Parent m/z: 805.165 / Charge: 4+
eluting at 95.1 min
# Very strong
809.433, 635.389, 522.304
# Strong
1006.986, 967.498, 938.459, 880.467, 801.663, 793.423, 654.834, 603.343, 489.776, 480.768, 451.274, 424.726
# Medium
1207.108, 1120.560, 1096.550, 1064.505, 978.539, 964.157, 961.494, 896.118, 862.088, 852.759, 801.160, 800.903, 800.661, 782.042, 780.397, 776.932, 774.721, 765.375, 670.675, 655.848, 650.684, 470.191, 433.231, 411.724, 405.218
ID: NSKPVHTTILNPHIHLM[Oxidation]GDESAC[Propionamide]IAYIR
How sure: 90%
PTMs: oxidation on M17 and propionamide on C23 | Chemical formula: C140H225N41O42S2 | Calculated mass: 3216.6172 Da | Intensity explained: 64% | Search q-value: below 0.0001 | Source protein: Calcium/calmodulin-dependent protein kinase type II subunit alpha (CAMK2A, Q9UQM7) | Taxon: Homo sapiens | Measured neutral mass: 3216.631 Da
Labelled peaks: 522.304 = y4, 809.433 = y6, 635.389 = y5, 1006.986 = y17^2, 480.768 = b9-18^2, 489.776 = b9^2, 603.343 = b11^2, 967.498 = y8, 451.274 = y3, 880.467 = y7, 801.160 = parent-17^4 13C, 800.903 = parent-17^4, 1120.560 = y19^2, 800.661 = parent-18^4, 405.218 = y6^2, 650.684 = b17^3, 961.494 = b9-17, 433.231 = b8^2, 1096.550 = y9, 978.539 = b9, 776.932 = b14^2

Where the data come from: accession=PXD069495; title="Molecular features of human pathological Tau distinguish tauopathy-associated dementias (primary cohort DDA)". The biological material was derived from Homo sapiens. Experimental condition: material: cerebral cortex; clinical group: chronic traumatic encephalopathy; extract: sarkosyl-insoluble fraction. Digested with trypsin. For these measurements the instrument was timsTOF Pro.